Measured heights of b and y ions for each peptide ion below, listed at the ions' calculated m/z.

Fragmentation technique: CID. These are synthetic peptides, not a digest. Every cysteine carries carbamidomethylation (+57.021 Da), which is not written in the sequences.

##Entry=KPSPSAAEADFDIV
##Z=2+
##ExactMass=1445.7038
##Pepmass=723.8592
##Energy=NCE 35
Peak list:
[226.155 1] (b2)
[231.170 2] (y2)
[313.187 2] (b3)
[320.177 1] (b7²⁺)
[346.197 1] (y3)
[410.240 1] (b4)
[420.217 1] (b9²⁺)
[493.266 3] (y4)
[497.272 2] (b5)
[551.264 2] (b11²⁺)
[568.309 4] (b6)
[608.778 45] (b12²⁺)
[639.346 7] (b7)
[665.320 100] (b13²⁺)
[679.330 4] (y6)
[768.389 8] (b8)
[808.372 2] (y7)
[839.426 6] (b9)
[879.409 2] (y8)
[950.447 1] (y9)
[954.453 6] (b10)
[1037.479 1] (y10)
[1101.521 7] (b11)
[1134.531 1] (y11)
[1216.548 17] (b12)
[1221.563 1] (y12)
[1329.632 1] (b13)

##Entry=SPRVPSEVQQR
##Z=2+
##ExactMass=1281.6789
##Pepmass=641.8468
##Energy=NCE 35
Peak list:
[185.092 1] (b2)
[269.161 2] (b5²⁺)
[303.178 2] (y2)
[312.677 1] (b6²⁺)
[330.177 1] (y5²⁺)
[341.193 16] (b3)
[373.693 1] (y6²⁺)
[377.198 2] (b7²⁺)
[422.220 4] (y7²⁺)
[426.732 4] (b8²⁺)
[431.236 3] (y3)
[440.262 10] (b4)
[471.754 2] (y8²⁺)
[490.762 2] (b9²⁺)
[530.305 43] (y4)
[537.314 2] (b5)
[549.804 43] (y9²⁺)
[554.791 5] (b10²⁺)
[598.331 14] (y10²⁺)
[624.346 21] (b6)
[659.347 2] (y5)
[746.379 4] (y6)
[753.389 46] (b7)
[843.432 100] (y7)
[852.457 20] (b8)
[942.500 40] (y8)
[980.516 19] (b9)
[1098.601 1] (y9)
[1108.575 15] (b10)

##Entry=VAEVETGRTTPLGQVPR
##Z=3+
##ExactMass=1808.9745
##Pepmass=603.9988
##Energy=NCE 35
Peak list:
[171.113 1] (b2)
[175.119 1] (y1)
[186.124 1] (y3²⁺)
[250.153 1] (y4²⁺)
[272.172 5] (y2)
[278.664 1] (y5²⁺)
[300.155 12] (b3)
[335.206 1] (y6²⁺)
[371.240 7] (y3)
[383.732 62] (y7²⁺)
[399.224 10] (b4)
[421.722 4] (b8²⁺)
[434.256 5] (y8²⁺)
[472.246 7] (b9²⁺)
[484.780 1] (y9²⁺)
[499.299 10] (y4)
[522.770 65] (b10²⁺)
[528.266 7] (b5)
[556.320 35] (y5)
[562.830 8] (y10²⁺)
[571.296 7] (b11²⁺)
[627.838 17] (b12²⁺)
[629.314 9] (b6)
[641.865 22] (y12²⁺)
[656.349 8] (b13²⁺)
[669.404 8] (y6)
[686.336 1] (b7)
[706.386 85] (y13²⁺)
[720.378 5] (b14²⁺)
[755.920 59] (y14²⁺)
[766.457 100] (y7)
[769.912 9] (b15²⁺)
[818.439 1] (b16²⁺)
[820.442 97] (y15²⁺)
[842.437 2] (b8)
[867.505 2] (y8)
[943.484 3] (b9)
[968.552 2] (y9)
[1044.532 31] (b10)
[1141.585 1] (b11)
[1254.669 1] (b12)
[1311.690 1] (b13)

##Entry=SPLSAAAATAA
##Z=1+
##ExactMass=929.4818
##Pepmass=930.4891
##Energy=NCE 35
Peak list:
[298.176 5] (b3)
[385.208 1] (b4)
[456.245 1] (b5)
[527.282 9] (b6)
[598.320 30] (b7)
[633.320 2] (y8)
[669.357 51] (b8)
[770.404 57] (b9)
[841.441 100] (b10)

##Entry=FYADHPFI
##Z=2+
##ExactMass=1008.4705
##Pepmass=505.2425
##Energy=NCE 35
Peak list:
[279.170 1] (y2)
[311.139 30] (b2)
[314.658 1] (y5²⁺)
[317.635 1] (b5²⁺)
[350.177 1] (y6²⁺)
[366.161 1] (b6²⁺)
[376.223 8] (y3)
[382.176 5] (b3)
[431.708 2] (y7²⁺)
[439.695 12] (b7²⁺)
[513.282 2] (y4)
[628.309 9] (y5)
[634.262 8] (b5)
[699.346 100] (y6)
[731.315 1] (b6)
[862.409 7] (y7)
[878.383 7] (b7)

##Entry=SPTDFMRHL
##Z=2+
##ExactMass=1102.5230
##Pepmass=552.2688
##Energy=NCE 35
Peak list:
[185.092 12] (b2)
[269.161 23] (y2)
[286.140 7] (b3)
[352.189 16] (y5²⁺)
[401.167 34] (b4)
[409.703 11] (y6²⁺)
[418.192 6] (b7²⁺)
[425.262 40] (y3)
[460.226 77] (y7²⁺)
[486.721 100] (b8²⁺)
[508.753 97] (y8²⁺)
[556.302 3] (y4)
[679.276 8] (b6)
[703.371 73] (y5)
[818.398 52] (y6)
[835.377 30] (b7)
[919.445 42] (y7)
[972.436 13] (b8)
[1016.498 2] (y8)

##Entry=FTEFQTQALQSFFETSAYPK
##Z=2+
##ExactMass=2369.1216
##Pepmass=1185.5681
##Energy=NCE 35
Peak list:
[378.166 3] (b3)
[407.229 16] (y3)
[478.266 7] (y4)
[525.234 5] (b4)
[565.298 17] (y5)
[653.293 10] (b5)
[666.346 22] (y6)
[709.354 3] (y12²⁺)
[754.341 8] (b6)
[795.388 25] (y7)
[859.425 1] (y15²⁺)
[882.399 12] (b7)
[942.457 51] (y8)
[953.436 17] (b8)
[996.989 5] (y17²⁺)
[1066.520 29] (b9)
[1089.525 41] (y9)
[1112.034 2] (y19²⁺)
[1176.557 70] (y10)
[1194.579 6] (b10)
[1281.611 12] (b11)
[1304.616 100] (y11)
[1417.700 78] (y12)
[1428.679 9] (b12)
[1488.737 78] (y13)
[1575.748 7] (b13)
[1616.796 30] (y14)
[1704.790 6] (b14)
[1717.843 34] (y15)
[1805.838 4] (b15)
[1845.902 7] (y16)
[1892.870 2] (b16)
[1963.907 6] (b17)
[1992.970 1] (y17)

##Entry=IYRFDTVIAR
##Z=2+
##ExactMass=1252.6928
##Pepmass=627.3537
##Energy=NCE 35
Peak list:
[175.119 1] (y1)
[246.156 3] (y2)
[277.155 3] (b2)
[348.179 1] (b5²⁺)
[359.240 4] (y3)
[398.703 1] (b6²⁺)
[433.256 13] (b3)
[448.237 3] (b7²⁺)
[458.309 5] (y4)
[489.280 8] (y8²⁺)
[540.298 1] (b9²⁺)
[559.356 100] (y5)
[570.812 10] (y9²⁺)
[580.324 4] (b4)
[674.383 14] (y6)
[695.351 94] (b5)
[796.399 5] (b6)
[821.452 40] (y7)
[895.467 26] (b7)
[977.553 1] (y8)
[1008.551 25] (b8)
[1079.588 28] (b9)
[1140.616 1] (y9)

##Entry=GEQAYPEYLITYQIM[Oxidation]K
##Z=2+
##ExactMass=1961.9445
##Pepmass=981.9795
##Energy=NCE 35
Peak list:
[294.148 1] (y2)
[315.130 2] (b3)
[386.167 3] (b4)
[407.232 1] (y3)
[513.289 1] (y8²⁺)
[535.291 3] (y4)
[549.230 17] (b5)
[646.283 1] (b6)
[659.342 1] (y10²⁺)
[698.354 4] (y5)
[707.868 2] (y11²⁺)
[775.326 1] (b7)
[789.400 4] (y12²⁺)
[799.402 13] (y6)
[824.918 1] (y13²⁺)
[888.948 3] (y14²⁺)
[912.486 8] (y7)
[938.389 3] (b8)
[953.469 1] (y15²⁺)
[1025.570 6] (y8)
[1051.473 5] (b9)
[1164.557 9] (b10)
[1188.633 3] (y9)
[1265.605 4] (b11)
[1317.676 2] (y10)
[1414.729 100] (y11)
[1428.668 4] (b12)
[1556.727 2] (b13)
[1577.792 7] (y12)
[1648.829 2] (y13)
[1669.811 1] (b14)
[1776.888 1] (y14)
[1816.846 1] (b15)

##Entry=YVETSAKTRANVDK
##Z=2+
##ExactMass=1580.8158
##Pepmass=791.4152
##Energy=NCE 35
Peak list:
[262.140 2] (y2)
[263.139 4] (b2)
[361.208 2] (y3)
[392.182 3] (b3)
[475.251 3] (y4)
[493.229 2] (b4)
[518.775 1] (b9²⁺)
[545.304 2] (y10²⁺)
[546.288 4] (y5)
[580.261 2] (b5)
[595.828 19] (y11²⁺)
[611.315 4] (b11²⁺)
[651.298 13] (b6)
[660.349 24] (y12²⁺)
[660.849 24] (b12²⁺)
[702.389 5] (y6)
[709.884 16] (y13²⁺)
[718.362 100] (b13²⁺)
[779.393 2] (b7)
[803.437 12] (y7)
[880.441 4] (b8)
[931.532 13] (y8)
[1002.569 9] (y9)
[1036.542 6] (b9)
[1089.601 12] (y10)
[1107.579 4] (b10)
[1190.649 6] (y11)
[1221.622 4] (b11)
[1319.691 6] (y12)
[1320.691 10] (b12)
[1418.760 1] (y13)
[1435.718 4] (b13)